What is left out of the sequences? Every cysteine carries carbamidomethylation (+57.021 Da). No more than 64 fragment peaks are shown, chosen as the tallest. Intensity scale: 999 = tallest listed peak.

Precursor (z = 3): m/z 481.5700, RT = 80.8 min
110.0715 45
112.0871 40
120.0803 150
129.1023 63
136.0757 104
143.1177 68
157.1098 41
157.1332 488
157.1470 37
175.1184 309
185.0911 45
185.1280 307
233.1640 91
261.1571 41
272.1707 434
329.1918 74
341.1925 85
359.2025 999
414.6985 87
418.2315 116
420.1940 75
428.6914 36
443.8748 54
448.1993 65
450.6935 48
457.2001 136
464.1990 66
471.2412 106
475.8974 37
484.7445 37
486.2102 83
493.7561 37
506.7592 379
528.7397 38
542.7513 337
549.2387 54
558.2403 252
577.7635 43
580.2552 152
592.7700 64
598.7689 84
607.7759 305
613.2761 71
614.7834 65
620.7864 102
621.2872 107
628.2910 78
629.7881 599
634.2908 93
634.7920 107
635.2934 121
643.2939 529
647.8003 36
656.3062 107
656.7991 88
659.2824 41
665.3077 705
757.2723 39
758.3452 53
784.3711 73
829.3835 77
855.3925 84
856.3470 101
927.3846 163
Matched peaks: none made
Top candidate: none found

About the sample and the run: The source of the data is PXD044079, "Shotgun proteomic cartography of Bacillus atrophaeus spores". The biological source of the sample is Bacillus atrophaeus ATCC 9372. Experimental condition: strain: ATCC 9372; material: spores; extract: SDS-PAGE single band, trypsin digest. The proteins had been digested by trypsin. MS/MS acquired on Q Exactive HF.